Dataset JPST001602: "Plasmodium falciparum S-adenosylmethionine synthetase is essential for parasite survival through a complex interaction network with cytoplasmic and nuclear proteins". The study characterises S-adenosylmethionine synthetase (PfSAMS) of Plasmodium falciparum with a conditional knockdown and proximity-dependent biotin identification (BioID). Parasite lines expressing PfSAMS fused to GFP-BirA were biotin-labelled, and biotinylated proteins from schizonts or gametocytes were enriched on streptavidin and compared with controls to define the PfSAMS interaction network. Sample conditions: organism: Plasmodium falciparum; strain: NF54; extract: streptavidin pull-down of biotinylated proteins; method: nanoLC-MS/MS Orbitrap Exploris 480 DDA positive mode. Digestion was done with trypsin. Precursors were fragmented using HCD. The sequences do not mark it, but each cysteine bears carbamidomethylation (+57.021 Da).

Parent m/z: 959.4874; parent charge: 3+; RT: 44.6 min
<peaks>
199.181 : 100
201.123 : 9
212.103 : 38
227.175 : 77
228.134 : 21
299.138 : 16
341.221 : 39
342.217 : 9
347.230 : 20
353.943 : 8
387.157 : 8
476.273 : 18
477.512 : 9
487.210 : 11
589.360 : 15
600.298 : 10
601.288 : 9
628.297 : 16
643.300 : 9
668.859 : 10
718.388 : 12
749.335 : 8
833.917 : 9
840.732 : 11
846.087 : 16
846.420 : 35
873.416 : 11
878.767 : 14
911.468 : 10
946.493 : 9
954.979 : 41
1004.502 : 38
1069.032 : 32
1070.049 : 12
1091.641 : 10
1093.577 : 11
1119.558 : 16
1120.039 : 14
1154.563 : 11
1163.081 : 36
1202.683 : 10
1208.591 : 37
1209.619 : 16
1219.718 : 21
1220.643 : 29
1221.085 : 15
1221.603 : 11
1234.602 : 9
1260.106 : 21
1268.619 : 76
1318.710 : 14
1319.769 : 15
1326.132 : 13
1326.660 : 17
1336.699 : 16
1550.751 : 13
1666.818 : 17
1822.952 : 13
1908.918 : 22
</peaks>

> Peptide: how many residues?
It has 26 residues.

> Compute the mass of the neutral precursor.
2875.440 Da = 3 × (m/z − 1.00728).

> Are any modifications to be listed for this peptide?
No, none.

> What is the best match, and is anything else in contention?
LLNPNSTEVSGVDDVKDFEEVIESLK, almost certain, 99%

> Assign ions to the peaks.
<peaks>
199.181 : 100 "a2"
201.123 : 9 "int. SL"
212.103 : 38 "int. NP"
227.175 : 77 "b2"
228.134 : 21 "int. LN"
299.138 : 16 "int. PNS"
341.221 : 39 "b3"
342.217 : 9 "unassigned"
347.230 : 20 "y3"
353.943 : 8 "unassigned"
387.157 : 8 "unassigned"
476.273 : 18 "y4"
477.512 : 9 "unassigned"
487.210 : 11 "unassigned"
589.360 : 15 "y5"
600.298 : 10 "unassigned"
601.288 : 9 "unassigned"
628.297 : 16 "int. PNSTEV"
643.300 : 9 "unassigned"
668.859 : 10 "y11^2+"
718.388 : 12 "y12^2+"
749.335 : 8 "unassigned"
833.917 : 9 "unassigned"
840.732 : 11 "unassigned"
846.087 : 16 "y23^3+"
846.420 : 35 "y23^3+ iso1"
873.416 : 11 "unassigned"
878.767 : 14 "unassigned"
911.468 : 10 "y16^2+"
946.493 : 9 "unassigned"
954.979 : 41 "y17^2+"
1004.502 : 38 "y18^2+"
1069.032 : 32 "y19^2+"
1070.049 : 12 "unassigned"
1091.641 : 10 "unassigned"
1093.577 : 11 "y9"
1119.558 : 16 "y20^2+"
1120.039 : 14 "unassigned"
1154.563 : 11 "y21-NH3^2+"
1163.081 : 36 "y21^2+"
1202.683 : 10 "unassigned"
1208.591 : 37 "y10"
1209.619 : 16 "unassigned"
1219.718 : 21 "unassigned"
1220.643 : 29 "unassigned"
1221.085 : 15 "unassigned"
1221.603 : 11 "unassigned"
1234.602 : 9 "unassigned"
1260.106 : 21 "y23-NH3^2+"
1268.619 : 76 "y23^2+"
1318.710 : 14 "y11-H2O"
1319.769 : 15 "unassigned"
1326.132 : 13 "unassigned"
1326.660 : 17 "b13"
1336.699 : 16 "y11"
1550.751 : 13 "unassigned"
1666.818 : 17 "unassigned"
1822.952 : 13 "unassigned"
1908.918 : 22 "y17"
</peaks>